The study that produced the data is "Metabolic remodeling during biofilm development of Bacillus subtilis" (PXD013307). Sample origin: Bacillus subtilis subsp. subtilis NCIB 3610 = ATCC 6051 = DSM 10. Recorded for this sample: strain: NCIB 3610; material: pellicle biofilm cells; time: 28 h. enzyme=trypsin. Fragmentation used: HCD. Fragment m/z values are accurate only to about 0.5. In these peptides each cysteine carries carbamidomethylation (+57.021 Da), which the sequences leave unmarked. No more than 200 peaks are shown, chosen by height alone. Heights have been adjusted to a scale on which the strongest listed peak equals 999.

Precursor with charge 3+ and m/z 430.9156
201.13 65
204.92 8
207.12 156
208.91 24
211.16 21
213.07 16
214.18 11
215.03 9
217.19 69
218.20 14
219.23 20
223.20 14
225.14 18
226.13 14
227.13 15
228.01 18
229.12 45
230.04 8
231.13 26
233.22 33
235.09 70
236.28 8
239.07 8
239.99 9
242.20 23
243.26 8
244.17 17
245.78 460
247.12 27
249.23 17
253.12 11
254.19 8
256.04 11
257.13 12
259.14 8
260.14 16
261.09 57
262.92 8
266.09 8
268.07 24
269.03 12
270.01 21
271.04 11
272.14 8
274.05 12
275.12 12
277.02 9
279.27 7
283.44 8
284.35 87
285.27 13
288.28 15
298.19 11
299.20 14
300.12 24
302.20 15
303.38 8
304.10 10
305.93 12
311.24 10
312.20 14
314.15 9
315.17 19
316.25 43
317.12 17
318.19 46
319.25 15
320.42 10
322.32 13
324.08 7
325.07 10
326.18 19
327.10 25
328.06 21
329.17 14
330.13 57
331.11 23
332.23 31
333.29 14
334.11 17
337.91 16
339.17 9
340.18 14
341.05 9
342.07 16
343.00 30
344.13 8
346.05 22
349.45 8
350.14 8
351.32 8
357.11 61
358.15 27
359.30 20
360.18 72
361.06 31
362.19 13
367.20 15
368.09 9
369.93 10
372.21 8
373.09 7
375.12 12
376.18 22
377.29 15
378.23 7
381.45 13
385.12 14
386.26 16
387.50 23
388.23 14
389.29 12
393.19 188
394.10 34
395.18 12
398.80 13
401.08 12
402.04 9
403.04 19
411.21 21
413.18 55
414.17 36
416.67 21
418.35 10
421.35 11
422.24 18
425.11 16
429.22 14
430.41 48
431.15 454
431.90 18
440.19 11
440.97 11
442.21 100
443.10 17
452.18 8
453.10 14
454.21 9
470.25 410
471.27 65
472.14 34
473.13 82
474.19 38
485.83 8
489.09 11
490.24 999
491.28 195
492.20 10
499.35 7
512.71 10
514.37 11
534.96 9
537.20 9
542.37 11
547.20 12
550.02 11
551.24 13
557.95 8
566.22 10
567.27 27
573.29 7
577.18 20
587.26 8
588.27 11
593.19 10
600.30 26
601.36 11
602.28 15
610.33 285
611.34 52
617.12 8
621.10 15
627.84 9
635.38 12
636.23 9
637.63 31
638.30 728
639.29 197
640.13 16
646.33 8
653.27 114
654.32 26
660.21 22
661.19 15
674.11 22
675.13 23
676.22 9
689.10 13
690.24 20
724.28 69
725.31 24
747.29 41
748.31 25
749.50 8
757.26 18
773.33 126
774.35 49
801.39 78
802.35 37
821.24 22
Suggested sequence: RISLPAYPFAR - 99%
Calculated mass: 1289.7244 Da
Intensity explained: 53%
Bonds covered: 6 of 10
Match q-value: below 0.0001
Species: Bacillus subtilis
Neutral mass: 1289.725 Da
Stretches of unproven order: R1-S3, F9-R11
Fragment matches: y4^2+ 245.78 | b5^2+ 284.35 | b3 357.11 | y3 393.19 | y3 13C 394.10 | y7^2+ 411.21 | a4 442.21 | b4 470.25 | b4 13C 471.27 | y4-17 473.13 | y4 490.24 | y4 13C 491.28 | b5 567.27 | a6 610.33 | b6 638.30 | b6 13C 639.29 | y5 653.27 | y5 13C 654.32 | y6 724.28 | y6 13C 725.31 | b7 801.39 | b7 13C 802.35